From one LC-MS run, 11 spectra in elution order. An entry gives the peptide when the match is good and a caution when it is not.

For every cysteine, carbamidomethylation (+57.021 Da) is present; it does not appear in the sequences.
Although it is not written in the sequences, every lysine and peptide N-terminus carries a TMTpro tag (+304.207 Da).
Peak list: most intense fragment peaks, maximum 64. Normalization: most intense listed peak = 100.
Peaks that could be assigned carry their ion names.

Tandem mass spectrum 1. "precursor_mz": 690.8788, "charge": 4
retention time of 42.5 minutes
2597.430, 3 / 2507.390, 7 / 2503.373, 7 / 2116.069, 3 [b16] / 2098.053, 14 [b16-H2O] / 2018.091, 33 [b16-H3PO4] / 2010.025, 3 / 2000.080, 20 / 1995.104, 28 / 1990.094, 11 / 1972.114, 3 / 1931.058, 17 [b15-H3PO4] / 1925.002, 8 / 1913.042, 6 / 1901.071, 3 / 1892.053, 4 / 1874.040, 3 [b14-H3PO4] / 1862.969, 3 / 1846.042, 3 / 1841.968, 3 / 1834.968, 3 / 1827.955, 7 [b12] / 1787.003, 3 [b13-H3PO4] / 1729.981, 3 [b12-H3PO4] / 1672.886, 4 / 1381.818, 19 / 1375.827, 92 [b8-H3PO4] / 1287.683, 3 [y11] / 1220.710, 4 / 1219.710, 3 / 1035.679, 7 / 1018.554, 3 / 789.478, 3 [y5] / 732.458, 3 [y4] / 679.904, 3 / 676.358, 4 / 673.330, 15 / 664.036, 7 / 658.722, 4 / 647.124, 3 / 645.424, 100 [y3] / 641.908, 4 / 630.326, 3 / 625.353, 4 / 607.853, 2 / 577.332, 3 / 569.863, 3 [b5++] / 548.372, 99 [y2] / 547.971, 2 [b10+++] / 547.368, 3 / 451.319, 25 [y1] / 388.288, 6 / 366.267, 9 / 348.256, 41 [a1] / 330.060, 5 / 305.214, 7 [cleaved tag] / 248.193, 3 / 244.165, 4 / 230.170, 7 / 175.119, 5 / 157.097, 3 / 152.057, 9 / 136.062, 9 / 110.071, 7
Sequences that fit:
1. AKSRSPGT[Phospho]PAGEGSGSPPK, 0.90
2. AKSRS[Phospho]PGTPAGEGSGSPPK, 0.10
Positional isomers that this scan does not fully resolve.
Molecular formula: C97[13C]21H198N27[15N]6O39P
Calculated mass: 2759.4789 Da

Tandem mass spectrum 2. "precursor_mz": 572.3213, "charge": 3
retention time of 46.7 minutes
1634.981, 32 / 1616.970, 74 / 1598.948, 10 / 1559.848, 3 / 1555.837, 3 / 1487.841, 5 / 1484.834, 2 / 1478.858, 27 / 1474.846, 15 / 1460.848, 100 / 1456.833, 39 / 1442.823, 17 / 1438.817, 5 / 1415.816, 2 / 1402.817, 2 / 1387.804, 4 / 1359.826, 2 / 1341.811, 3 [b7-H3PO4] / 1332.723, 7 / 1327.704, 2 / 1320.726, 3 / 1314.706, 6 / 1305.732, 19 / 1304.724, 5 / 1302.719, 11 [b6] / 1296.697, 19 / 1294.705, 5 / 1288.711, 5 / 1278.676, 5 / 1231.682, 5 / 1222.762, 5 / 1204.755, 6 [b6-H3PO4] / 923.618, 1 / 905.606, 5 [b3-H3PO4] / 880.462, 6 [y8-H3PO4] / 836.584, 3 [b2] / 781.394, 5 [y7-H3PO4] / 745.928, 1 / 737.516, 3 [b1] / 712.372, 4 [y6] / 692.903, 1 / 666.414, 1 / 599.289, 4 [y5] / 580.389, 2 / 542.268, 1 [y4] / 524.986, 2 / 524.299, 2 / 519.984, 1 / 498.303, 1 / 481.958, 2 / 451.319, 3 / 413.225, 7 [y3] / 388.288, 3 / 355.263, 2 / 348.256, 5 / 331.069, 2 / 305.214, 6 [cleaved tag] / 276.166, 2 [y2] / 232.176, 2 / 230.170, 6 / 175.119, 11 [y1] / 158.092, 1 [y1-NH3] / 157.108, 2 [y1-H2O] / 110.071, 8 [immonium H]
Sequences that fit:
1. KVS[Phospho]LGEHTR, 0.90
Molecular formula: C59[13C]14H126N17[15N]4O23P
Calculated mass: 1713.9424 Da

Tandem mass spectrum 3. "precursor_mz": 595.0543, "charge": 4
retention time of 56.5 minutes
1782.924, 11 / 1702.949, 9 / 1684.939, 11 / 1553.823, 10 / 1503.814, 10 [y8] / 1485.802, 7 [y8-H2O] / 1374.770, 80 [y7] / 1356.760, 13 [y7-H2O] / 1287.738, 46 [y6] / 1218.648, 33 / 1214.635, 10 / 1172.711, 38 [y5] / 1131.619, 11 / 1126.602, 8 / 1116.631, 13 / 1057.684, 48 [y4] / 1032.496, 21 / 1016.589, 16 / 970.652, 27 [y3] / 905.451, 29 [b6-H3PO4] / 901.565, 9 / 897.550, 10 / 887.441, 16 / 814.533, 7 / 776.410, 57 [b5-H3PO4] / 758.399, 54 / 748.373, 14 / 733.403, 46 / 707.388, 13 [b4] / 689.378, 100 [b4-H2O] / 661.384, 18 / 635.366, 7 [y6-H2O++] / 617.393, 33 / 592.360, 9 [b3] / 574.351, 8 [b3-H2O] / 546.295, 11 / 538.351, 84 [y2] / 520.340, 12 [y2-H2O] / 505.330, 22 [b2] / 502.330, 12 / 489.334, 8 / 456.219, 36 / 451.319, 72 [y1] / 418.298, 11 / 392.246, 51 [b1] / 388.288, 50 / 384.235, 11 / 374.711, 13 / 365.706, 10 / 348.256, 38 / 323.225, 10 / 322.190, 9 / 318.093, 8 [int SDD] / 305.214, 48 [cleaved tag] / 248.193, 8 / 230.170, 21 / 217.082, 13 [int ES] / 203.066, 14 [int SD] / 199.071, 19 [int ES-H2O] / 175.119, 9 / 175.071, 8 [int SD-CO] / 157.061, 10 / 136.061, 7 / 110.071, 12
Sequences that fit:
1. SLSDS[Phospho]ESDDSKSK, 0.65
2. SLSDSES[Phospho]DDSKSK, 0.25
3. SLSDSESDDS[Phospho]KSK, 0.05
Positional isomers that this scan does not fully resolve.

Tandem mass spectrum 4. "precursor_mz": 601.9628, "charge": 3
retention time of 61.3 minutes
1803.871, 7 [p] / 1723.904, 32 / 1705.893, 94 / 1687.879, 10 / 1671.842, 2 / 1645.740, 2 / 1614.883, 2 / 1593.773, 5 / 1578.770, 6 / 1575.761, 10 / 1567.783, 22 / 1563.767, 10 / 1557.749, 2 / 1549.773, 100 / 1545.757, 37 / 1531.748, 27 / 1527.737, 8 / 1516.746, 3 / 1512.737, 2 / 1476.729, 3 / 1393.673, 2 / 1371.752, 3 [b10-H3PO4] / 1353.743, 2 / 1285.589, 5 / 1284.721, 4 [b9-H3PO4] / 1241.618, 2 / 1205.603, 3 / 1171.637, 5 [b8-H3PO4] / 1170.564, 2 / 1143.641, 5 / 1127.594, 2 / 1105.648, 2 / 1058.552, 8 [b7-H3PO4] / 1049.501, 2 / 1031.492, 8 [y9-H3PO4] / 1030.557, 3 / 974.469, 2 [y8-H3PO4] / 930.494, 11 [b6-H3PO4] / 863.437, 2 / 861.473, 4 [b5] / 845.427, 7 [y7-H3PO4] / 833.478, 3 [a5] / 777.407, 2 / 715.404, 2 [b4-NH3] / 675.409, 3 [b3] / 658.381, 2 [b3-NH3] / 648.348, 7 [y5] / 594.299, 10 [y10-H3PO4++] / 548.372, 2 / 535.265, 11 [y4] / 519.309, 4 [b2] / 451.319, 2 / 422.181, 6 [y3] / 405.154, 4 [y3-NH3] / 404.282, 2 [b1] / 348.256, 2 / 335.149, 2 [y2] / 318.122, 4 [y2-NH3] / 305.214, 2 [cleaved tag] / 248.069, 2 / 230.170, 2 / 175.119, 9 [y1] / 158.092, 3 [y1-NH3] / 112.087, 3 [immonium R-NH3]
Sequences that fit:
1. VDRGES[Phospho]QILSCR, 0.99
Molecular formula: C64[13C]7H124N21[15N]2O27PS
Calculated mass: 1802.8671 Da

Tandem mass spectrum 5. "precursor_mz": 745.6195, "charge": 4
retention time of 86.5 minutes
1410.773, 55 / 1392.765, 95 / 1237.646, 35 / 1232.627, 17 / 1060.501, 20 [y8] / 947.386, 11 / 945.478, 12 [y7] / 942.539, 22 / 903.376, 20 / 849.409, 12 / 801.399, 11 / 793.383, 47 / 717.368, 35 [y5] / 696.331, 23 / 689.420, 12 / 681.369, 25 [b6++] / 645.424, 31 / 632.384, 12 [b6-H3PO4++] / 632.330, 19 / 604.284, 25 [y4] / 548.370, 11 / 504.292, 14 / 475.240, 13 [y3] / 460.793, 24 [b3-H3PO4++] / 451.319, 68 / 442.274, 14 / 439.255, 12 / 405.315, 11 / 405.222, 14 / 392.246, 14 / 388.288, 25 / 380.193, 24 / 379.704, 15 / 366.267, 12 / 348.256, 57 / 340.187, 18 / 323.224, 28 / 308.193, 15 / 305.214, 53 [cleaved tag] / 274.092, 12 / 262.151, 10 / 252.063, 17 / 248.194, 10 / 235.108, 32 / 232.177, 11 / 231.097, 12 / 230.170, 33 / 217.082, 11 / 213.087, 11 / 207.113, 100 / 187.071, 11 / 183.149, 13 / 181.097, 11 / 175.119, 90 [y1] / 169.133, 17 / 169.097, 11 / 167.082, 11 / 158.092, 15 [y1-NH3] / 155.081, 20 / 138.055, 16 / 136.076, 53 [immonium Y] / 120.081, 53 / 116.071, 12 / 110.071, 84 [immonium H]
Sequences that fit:
1. KNS[Phospho]ITEISDNEDDLLEYHR, 0.90
Molecular formula: C112[13C]14H202N29[15N]4O47P
Calculated mass: 2978.4520 Da

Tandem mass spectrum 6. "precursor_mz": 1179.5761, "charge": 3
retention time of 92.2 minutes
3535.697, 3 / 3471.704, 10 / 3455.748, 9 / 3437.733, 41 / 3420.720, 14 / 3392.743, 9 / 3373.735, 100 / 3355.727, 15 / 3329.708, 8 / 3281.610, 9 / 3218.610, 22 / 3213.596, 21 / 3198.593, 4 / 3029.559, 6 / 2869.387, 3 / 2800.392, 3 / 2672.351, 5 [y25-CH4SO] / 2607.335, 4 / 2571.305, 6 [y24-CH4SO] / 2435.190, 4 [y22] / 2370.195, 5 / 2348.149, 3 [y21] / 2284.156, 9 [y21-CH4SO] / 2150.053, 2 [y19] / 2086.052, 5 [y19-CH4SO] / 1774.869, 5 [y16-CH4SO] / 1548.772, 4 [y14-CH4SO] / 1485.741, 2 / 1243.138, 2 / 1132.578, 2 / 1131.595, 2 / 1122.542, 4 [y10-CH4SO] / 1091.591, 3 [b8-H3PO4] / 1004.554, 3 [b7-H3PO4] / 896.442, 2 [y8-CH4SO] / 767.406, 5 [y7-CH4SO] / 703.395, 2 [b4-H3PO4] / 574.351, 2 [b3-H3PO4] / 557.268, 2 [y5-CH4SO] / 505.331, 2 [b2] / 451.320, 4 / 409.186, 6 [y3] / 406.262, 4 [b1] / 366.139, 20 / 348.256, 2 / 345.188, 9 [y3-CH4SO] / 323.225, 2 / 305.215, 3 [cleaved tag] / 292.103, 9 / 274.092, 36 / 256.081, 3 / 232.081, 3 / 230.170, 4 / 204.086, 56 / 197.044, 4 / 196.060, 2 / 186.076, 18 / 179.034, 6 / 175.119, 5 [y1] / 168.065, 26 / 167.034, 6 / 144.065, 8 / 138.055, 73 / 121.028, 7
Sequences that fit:
1. TVS[Phospho]ETSLSPTPTLPEAAQRPEEPLPDSM[Oxidation]R, 0.40
2. TVSETS[Phospho]LSPTPTLPEAAQRPEEPLPDSM[Oxidation]R, 0.15
3. TVSET[Phospho]SLSPTPTLPEAAQRPEEPLPDSM[Oxidation]R, 0.15
4. TVSETSLS[Phospho]PTPTLPEAAQRPEEPLPDSM[Oxidation]R, 0.15
Positional isomers that this scan does not fully resolve.

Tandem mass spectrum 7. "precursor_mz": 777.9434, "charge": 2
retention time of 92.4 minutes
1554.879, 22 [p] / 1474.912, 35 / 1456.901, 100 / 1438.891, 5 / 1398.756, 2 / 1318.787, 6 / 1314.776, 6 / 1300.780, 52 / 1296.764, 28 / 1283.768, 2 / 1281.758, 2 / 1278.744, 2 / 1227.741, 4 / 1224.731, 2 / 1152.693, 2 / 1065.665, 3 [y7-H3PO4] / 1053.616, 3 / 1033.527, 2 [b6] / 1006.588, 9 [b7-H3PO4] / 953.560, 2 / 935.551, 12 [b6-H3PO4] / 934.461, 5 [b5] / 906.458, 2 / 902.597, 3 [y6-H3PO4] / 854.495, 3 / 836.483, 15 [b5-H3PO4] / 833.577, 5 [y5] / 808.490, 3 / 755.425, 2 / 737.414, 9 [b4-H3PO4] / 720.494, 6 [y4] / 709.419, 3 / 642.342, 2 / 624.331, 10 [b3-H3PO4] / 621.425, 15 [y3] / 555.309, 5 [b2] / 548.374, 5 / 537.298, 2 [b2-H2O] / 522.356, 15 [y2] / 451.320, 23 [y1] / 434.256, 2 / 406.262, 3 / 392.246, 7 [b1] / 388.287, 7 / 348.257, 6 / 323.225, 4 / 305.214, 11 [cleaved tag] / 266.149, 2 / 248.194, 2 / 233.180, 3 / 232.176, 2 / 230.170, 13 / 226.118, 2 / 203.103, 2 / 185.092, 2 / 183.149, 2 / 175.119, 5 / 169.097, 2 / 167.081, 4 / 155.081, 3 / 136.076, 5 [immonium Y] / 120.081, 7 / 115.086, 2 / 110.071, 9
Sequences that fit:
1. SYS[Phospho]LVVAK, 0.99
Molecular formula: C56[13C]14H118N11[15N]4O21P
Calculated mass: 1553.8715 Da

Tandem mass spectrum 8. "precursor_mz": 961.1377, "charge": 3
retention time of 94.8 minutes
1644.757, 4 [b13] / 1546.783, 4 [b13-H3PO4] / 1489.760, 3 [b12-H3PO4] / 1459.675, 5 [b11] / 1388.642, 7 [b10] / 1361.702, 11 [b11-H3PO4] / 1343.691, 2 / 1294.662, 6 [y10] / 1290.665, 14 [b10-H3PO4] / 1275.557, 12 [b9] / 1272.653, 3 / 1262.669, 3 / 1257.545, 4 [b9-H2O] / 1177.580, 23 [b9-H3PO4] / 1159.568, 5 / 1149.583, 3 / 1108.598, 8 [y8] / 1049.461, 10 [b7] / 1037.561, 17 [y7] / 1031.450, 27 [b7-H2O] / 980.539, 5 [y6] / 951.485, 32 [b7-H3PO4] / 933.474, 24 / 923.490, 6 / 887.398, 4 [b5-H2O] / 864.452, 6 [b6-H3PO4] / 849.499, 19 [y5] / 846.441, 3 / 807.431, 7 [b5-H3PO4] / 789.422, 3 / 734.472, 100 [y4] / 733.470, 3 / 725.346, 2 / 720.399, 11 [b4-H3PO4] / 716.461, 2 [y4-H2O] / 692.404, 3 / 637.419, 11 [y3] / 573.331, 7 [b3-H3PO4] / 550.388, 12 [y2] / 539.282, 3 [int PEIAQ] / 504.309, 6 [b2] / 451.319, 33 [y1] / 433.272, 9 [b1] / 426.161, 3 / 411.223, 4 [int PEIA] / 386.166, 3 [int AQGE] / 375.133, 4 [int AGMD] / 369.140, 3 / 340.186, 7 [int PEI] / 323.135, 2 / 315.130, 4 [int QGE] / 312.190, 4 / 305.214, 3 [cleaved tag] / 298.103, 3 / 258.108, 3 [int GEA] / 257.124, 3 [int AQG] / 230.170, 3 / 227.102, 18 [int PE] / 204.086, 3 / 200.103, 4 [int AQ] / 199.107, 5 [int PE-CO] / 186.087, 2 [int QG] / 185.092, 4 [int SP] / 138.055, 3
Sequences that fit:
1. QAS[Phospho]FSGSPEIAQGEAGMDPSVK, 0.90
2. QASFS[Phospho]GSPEIAQGEAGMDPSVK, 0.10
Positional isomers that this scan does not fully resolve.
Molecular formula: C108[13C]14H196N27[15N]4O44PS
Calculated mass: 2880.3862 Da

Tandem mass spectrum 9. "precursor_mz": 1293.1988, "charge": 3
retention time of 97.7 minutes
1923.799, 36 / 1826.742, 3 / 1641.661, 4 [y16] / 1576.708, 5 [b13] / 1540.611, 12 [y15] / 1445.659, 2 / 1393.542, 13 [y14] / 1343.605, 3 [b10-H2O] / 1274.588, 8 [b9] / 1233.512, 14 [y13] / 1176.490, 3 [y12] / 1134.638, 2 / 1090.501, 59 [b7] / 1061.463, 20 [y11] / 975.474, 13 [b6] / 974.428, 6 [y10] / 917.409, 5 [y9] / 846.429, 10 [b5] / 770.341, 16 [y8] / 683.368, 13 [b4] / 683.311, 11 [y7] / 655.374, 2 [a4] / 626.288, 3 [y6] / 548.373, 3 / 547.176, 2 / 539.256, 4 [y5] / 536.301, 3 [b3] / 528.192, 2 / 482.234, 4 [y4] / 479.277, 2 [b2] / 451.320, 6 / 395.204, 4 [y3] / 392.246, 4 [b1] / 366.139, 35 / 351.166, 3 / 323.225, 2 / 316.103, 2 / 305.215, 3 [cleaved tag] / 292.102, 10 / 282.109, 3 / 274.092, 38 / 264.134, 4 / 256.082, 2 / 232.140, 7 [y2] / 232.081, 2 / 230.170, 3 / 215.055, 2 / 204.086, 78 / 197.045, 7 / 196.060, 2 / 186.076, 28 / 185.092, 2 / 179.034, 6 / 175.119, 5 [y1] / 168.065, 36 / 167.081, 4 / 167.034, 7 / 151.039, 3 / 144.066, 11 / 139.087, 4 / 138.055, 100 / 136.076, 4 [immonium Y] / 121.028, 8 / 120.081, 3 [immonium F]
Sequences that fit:
1. SSGFYEDPSSTGGPDS[Phospho]PPSTFCGDSGFSGSGSYGR, 0.80
2. SSGFYEDPSSTGGPDSPPS[Phospho]TFCGDSGFSGSGSYGR, 0.15
Positional isomers that this scan does not fully resolve.

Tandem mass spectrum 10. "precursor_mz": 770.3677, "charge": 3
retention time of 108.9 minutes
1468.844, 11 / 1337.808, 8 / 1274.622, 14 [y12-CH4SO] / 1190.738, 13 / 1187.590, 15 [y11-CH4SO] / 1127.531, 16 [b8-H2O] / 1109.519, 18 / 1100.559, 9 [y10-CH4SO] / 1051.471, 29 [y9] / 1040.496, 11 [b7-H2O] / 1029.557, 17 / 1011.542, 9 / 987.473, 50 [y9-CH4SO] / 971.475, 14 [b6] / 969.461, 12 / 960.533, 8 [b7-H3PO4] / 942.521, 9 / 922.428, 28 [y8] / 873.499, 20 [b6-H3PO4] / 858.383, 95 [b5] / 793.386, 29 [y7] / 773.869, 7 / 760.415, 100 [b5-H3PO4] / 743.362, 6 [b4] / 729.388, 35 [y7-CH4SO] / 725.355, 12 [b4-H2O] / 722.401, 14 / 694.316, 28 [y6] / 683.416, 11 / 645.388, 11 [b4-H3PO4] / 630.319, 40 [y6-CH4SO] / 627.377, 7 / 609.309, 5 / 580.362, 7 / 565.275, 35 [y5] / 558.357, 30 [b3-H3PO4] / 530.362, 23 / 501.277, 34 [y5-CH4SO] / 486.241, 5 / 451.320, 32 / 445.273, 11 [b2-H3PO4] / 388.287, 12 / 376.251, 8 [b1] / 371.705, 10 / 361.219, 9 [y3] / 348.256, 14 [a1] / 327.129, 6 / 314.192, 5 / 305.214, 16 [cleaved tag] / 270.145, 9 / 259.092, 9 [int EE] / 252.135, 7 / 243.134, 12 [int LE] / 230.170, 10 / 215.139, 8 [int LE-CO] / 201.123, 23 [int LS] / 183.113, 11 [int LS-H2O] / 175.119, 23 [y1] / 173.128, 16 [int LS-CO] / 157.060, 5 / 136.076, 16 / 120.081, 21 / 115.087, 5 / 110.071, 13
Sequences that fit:
1. AS[Phospho]LSDLSSLEEVEGM[Oxidation]SVR, 0.98
Molecular formula: C86[13C]7H159N22[15N]2O39PS
Calculated mass: 2308.0830 Da

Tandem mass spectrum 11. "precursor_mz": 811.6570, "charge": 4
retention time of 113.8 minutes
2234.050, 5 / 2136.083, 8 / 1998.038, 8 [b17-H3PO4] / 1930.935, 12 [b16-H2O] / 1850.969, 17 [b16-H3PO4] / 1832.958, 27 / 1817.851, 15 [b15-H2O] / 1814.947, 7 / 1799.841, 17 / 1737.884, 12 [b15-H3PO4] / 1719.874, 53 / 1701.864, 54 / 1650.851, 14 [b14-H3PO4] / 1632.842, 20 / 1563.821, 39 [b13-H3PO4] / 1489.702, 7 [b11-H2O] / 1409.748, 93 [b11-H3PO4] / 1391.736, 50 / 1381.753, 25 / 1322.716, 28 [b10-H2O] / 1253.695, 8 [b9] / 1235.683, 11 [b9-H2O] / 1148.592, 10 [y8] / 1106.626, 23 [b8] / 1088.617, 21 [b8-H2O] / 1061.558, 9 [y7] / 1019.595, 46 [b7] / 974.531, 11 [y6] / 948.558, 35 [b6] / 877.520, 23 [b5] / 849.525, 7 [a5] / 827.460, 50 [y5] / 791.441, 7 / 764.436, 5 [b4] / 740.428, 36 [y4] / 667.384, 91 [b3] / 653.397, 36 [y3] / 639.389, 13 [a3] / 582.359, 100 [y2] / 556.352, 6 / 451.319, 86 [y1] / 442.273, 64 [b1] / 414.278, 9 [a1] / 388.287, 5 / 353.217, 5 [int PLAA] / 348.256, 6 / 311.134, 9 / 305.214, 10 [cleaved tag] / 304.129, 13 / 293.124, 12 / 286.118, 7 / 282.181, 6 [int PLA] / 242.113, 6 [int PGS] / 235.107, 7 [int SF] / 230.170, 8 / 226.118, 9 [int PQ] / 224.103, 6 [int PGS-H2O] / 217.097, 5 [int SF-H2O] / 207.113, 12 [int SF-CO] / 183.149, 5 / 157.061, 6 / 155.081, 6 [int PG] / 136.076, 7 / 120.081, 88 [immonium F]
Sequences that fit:
1. HPQPLAASFSS[Phospho]PGSSLFSSFSSAMK, 0.70
2. HPQPLAASFS[Phospho]SPGSSLFSSFSSAMK, 0.25
Positional isomers that this scan does not fully resolve.

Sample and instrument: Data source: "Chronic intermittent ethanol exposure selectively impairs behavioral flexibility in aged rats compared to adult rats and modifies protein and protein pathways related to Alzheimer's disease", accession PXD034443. Sample organism: Rattus norvegicus. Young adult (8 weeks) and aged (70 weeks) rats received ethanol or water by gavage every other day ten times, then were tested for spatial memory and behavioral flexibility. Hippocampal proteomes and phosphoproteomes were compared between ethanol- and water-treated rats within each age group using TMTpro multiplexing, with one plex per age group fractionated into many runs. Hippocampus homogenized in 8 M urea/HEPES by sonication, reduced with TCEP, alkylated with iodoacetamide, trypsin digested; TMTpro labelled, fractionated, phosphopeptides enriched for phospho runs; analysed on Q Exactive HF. Recorded for this sample: material: hippocampus; time: aged (70 weeks old at start); extract: phosphopeptide enrichment; tmt mix: ethanol gavage and water gavage rats; fraction: 5. The proteins underwent trypsin digestion. The instrument used was Q Exactive HF.